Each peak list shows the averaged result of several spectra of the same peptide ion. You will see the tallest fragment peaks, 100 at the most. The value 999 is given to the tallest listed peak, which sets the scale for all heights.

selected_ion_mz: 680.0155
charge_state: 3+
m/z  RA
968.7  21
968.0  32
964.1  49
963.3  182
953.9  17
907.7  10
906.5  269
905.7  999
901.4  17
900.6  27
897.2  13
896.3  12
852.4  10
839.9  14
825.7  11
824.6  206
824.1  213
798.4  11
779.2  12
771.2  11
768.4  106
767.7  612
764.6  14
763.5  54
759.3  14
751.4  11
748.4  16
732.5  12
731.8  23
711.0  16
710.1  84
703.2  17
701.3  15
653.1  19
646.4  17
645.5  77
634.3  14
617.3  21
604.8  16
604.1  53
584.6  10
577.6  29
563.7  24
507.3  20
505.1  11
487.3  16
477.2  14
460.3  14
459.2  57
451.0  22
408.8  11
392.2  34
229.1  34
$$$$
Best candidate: LDYLDEYLIHWPVSFK
Conf.: 0.99
Mods: none
Molecular formula: C100H140N20O26
Monoisotopic mass: 2037.0248 Da
Source protein: Uncharacterized oxidoreductase C26F1.07 (SPAC26F1.07, Q10494)
Location: 109-124
Residues whose order the peaks leave open: Y7-I9, P12-K16
Peak identities: {"229.1": "b2", "392.2": "b3", "451.0": "y7++", "577.6": "y5", "604.1": "y14+++", "645.5": "y10++", "710.1": "y11++", "731.8": "b11++", "763.5": "y6", "764.6": "y6 isotope", "767.7": "y12++", "824.1": "y13++", "900.6": "y7", "901.4": "y7 isotope", "905.7": "y14++", "963.3": "y15++"}

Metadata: Source species: Schizosaccharomyces pombe. Precursors were fragmented using CID. Fragments were measured at unit resolution, so match them within 0.5 m/z.